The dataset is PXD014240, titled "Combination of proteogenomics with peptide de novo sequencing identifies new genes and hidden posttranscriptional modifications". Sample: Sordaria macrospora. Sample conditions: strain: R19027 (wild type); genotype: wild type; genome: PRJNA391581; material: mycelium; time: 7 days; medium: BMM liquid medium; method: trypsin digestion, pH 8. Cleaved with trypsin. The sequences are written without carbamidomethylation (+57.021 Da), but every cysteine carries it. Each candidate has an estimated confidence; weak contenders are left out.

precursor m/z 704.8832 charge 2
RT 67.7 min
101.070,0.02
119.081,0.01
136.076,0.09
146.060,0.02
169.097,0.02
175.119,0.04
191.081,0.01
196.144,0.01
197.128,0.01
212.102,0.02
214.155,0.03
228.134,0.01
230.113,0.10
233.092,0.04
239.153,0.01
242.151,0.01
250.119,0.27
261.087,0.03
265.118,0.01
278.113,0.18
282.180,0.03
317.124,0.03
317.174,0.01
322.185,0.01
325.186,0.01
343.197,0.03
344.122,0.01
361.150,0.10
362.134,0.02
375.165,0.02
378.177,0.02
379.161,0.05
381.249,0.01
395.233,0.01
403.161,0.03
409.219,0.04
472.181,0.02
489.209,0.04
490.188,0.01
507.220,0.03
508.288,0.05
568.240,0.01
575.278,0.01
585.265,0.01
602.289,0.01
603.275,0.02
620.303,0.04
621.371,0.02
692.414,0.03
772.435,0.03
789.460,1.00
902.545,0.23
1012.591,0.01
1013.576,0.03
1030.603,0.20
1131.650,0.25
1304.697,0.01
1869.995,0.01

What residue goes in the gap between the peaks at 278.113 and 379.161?
The interval measures 101.048 and matches threonine (T), residue mass 101.048.

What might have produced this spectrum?
NYTQLPAIVSFR, 99%

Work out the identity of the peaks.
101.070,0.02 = Imm-Q
119.081,0.01 = unknown
136.076,0.09 = Imm-Y
146.060,0.02 = unknown
169.097,0.02 = internal PA
175.119,0.04 = y1
191.081,0.01 = unknown
196.144,0.01 = unknown
197.128,0.01 = unknown
212.102,0.02 = internal TQ-H2O
214.155,0.03 = internal QL-CO
228.134,0.01 = unknown
230.113,0.10 = internal TQ
233.092,0.04 = unknown
239.153,0.01 = unknown
242.151,0.01 = internal QL
250.119,0.27 = a2
261.087,0.03 = b2-NH3
265.118,0.01 = internal YT
278.113,0.18 = b2
282.180,0.03 = internal LPA
317.124,0.03 = unknown
317.174,0.01 = unknown
322.185,0.01 = y2
325.186,0.01 = internal TQL-H2O
343.197,0.03 = internal TQL
344.122,0.01 = unknown
361.150,0.10 = b3-H2O
362.134,0.02 = b3-NH3
375.165,0.02 = unknown
378.177,0.02 = unknown
379.161,0.05 = b3
381.249,0.01 = internal PAIV
395.233,0.01 = y7²⁺
403.161,0.03 = unknown
409.219,0.04 = y3
472.181,0.02 = unknown
489.209,0.04 = b4-H2O
490.188,0.01 = b4-NH3
507.220,0.03 = b4
508.288,0.05 = y4
568.240,0.01 = unknown
575.278,0.01 = unknown
585.265,0.01 = unknown
602.289,0.01 = b5-H2O
603.275,0.02 = b5-NH3
620.303,0.04 = b5
621.371,0.02 = y5
692.414,0.03 = y6
772.435,0.03 = y7-NH3
789.460,1.00 = y7
902.545,0.23 = y8
1012.591,0.01 = y9-H2O
1013.576,0.03 = y9-NH3
1030.603,0.20 = y9
1131.650,0.25 = y10
1304.697,0.01 = unknown
1869.995,0.01 = unknown

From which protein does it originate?
Methyltransferase type 11 domain-containing protein (SMACR_08982, A0A8S9A213), residues 263 to 274.

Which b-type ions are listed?
b2, b3, b4 and b5.